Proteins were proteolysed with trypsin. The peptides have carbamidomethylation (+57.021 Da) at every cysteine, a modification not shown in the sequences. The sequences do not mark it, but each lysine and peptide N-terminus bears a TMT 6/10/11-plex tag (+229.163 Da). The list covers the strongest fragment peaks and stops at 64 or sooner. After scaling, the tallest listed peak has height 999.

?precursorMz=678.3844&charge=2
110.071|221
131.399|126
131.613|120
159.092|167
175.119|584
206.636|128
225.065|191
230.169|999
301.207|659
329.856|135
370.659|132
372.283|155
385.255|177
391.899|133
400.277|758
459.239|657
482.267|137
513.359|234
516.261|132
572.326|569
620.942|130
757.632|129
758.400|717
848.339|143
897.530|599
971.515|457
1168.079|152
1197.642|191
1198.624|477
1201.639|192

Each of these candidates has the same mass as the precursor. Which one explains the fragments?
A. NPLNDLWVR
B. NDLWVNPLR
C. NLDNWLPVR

B, that is, NDLWVNPLR.

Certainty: firm, 99%
Assigned peaks:
| m/z | ion |
|---|---|
| 230.17 | intact tag |
| 758.40 | b4 |
| 459.24 | b2 |
| 897.53 | y7 |
| 175.12 | y1 |
| 572.33 | b3 |
| 971.52 | b6 |
| 385.26 | y3 |
| 159.09 | W immonium |
| 482.27 | y4-NH3 |